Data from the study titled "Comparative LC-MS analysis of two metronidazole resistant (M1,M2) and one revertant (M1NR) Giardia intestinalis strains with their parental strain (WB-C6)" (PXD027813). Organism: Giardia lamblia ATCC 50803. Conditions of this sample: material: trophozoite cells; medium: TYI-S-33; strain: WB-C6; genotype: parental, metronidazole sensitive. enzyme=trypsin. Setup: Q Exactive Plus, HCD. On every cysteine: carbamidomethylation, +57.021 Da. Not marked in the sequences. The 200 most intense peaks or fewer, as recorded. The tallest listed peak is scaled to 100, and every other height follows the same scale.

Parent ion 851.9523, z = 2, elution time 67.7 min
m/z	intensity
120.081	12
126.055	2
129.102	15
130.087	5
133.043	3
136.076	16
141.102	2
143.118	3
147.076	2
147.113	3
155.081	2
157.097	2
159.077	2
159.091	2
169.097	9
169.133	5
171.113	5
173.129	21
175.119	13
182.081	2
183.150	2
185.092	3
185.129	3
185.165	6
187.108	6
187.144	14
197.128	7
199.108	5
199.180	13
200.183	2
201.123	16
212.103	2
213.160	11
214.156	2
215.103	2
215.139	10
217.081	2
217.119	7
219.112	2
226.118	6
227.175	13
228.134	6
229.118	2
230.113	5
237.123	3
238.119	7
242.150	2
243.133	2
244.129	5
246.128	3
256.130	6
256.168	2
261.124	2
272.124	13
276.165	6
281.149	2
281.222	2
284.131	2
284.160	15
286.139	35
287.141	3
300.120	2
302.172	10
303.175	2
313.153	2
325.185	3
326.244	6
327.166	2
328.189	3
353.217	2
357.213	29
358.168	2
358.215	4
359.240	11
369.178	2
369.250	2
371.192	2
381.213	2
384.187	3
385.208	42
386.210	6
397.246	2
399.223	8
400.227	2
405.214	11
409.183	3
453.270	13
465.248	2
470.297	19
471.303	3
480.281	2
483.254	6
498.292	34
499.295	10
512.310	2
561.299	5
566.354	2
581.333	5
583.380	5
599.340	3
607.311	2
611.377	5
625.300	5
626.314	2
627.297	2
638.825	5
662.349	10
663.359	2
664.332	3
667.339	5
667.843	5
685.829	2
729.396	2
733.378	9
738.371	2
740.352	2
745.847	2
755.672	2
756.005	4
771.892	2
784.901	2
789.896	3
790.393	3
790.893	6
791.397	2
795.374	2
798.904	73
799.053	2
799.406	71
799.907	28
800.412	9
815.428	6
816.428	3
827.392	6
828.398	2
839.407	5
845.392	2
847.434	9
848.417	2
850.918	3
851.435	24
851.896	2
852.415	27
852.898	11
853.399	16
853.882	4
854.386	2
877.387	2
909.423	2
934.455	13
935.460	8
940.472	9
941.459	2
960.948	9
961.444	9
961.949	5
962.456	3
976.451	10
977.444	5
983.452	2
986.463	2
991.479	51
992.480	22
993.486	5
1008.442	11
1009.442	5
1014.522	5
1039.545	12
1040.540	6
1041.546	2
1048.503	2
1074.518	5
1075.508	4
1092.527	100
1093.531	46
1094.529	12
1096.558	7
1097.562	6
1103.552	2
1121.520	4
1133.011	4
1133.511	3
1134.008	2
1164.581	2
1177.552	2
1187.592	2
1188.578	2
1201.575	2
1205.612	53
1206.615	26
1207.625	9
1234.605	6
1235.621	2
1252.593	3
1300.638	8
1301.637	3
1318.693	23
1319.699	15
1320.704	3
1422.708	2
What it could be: {"LGDVLITGSNATSDAIR": "99%"}
Precursor error: +0.2 ppm
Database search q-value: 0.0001
Protein: U3 small nucleolar ribonucleoprotein MPP10 (GL50803_009274, A8BAI4)
Protein's organism: Giardia intestinalis
Measured neutral mass: 1701.890 Da
Residues the ladder does not order: L1-G2, S13-D14, A15-I16
Interpreted peaks:
143.118 a_2
159.077 int TG
171.113 b_2
175.119 y_1
185.129 int AI
185.165 int VL-CO
187.108 int DV-CO
187.144 int IT-CO
197.128 int IT-H2O
199.180 int LI-CO
200.183 int LI-CO+i
213.160 int VL
215.103 int DV
215.139 int IT
227.175 int LI
272.124 int GDV
286.139 b_3
287.141 b_3+i
326.244 int VLI
328.189 int DVL
357.213 a_4
358.215 a_4+i
359.240 y_3
385.208 b_4
386.210 b_4+i
470.297 a_5
471.303 a_5+i
480.281 b_5-H2O
498.292 b_5
499.295 b_5+i
561.299 y_5
583.380 a_6
611.377 b_6
662.349 y_6
733.378 y_7
847.434 y_8
934.455 y_9
935.460 y_9+i
991.479 y_10
992.480 y_10+i
993.486 y_10+2i
1074.518 y_11-H2O
1075.508 y_11-NH3
1092.527 y_11
1093.531 y_11+i
1094.529 y_11+2i
1187.592 y_12-H2O
1188.578 y_12-NH3
1205.612 y_12
1206.615 y_12+i
1207.625 y_12+2i
1318.693 y_13
1319.699 y_13+i
1320.704 y_13+2i